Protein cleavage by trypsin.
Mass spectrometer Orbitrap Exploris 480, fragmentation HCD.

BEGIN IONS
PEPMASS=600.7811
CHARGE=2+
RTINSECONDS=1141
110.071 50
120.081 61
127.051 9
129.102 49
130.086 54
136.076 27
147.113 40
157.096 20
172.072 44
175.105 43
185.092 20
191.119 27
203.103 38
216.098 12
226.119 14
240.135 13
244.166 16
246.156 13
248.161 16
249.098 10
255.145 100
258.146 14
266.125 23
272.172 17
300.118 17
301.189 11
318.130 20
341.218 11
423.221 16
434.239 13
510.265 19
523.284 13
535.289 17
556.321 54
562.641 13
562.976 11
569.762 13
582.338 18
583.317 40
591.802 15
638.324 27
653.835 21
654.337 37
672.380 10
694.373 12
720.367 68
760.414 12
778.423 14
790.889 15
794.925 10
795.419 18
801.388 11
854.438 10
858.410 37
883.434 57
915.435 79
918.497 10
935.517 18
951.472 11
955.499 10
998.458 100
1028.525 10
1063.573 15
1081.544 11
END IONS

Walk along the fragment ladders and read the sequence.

The uncharged mass of the precursor at m/z 600.7811 (2+) is 1199.548 Da.

y ladder, starting at 19.018 for water plus a proton, read from the C-terminus:
y1 147.113: +128.095 = K
y2 248.161: +101.048 = T
y3 434.239: +186.078 = W
y4 535.289: +101.050 = T
y6 720.367: +185.078 = tentatively A + N, or G + Q, order unknown
y7 883.434: +163.067 = Y
y8 998.458: +115.024 = D
What remains between the final y ion and the whole peptide (MH+)? 202.10 = tentatively A + M, or C + V, or T + T, order unknown

Stepping through the b ions from the N-terminus, beginning from a proton (1.007):
b2 203.103: +202.096 = tentatively A + M, or C + V, or T + T, order unknown
b3 318.130: +115.027 = D

The steps fix <202.096>DY<185.078>TWTK, where a mass stands for residues that they leave open.

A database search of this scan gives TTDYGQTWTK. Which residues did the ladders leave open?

202.096 Da is TT, whose residues add up to 202.095.
185.078 Da is GQ, whose residues add up to 185.080.
The whole peptide comes to 1199.546 Da, against 1199.548 measured.

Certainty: 0.99
Labelled peaks:
147.113 → y_1 +K
248.161 → y_2 +T
434.239 → y_3 +W
535.289 → y_4 +T
720.367 → y_6 +GQ
883.434 → y_7 +Y
998.458 → y_8 +D
203.103 → b_2 +TT
318.130 → b_3 +D
129.102 → y_1-18
130.086 → y_1-17
185.092 → b_2-18
300.118 → b_3-18
136.076 → imm Y
Apparently also in the isolation window: HQQIATVFEK, 2+, precursor 600.82. Ions: b_2 266.125, y_3 423.221, y_6 694.373, b_7 778.423, y_8 935.517, y_9 1063.573